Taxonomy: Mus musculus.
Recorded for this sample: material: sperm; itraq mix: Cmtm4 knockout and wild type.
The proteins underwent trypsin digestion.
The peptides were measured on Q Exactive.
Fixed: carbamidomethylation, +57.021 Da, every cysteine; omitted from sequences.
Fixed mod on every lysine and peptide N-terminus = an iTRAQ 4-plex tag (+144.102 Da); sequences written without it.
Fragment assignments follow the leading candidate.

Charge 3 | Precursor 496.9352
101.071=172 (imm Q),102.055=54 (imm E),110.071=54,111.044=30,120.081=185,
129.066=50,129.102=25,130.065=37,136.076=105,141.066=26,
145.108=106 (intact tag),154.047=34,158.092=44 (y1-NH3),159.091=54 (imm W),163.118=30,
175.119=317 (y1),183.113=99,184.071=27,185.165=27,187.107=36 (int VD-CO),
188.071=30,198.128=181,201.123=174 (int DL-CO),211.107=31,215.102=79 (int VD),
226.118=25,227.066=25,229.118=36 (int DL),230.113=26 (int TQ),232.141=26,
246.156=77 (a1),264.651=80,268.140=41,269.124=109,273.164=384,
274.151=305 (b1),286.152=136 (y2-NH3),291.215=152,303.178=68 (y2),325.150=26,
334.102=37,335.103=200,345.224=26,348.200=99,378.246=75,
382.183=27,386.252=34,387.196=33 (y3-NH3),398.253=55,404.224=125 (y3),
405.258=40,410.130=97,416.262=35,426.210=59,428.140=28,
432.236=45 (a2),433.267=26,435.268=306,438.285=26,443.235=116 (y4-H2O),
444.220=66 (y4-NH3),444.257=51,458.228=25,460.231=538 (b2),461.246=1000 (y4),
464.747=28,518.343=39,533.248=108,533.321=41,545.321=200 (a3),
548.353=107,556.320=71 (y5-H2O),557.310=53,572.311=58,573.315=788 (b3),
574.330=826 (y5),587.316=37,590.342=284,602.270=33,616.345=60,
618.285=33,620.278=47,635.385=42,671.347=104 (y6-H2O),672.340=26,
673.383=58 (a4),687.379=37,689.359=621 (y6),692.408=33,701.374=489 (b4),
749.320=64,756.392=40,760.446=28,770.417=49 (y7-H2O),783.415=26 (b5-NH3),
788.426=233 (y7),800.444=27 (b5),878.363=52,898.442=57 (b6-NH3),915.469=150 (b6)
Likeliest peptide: EWLQVDLGTQR (99%)
Chemical formula: C63[13C]3H105N18[15N]O20
Monoisotopic mass: 1487.7854 Da
Precursor mass error: -1.1 ppm
Backbone bonds with an ion: 10 of 10
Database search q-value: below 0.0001
Source protein: Lactadherin (Mfge8, P21956)
Residues: 365-375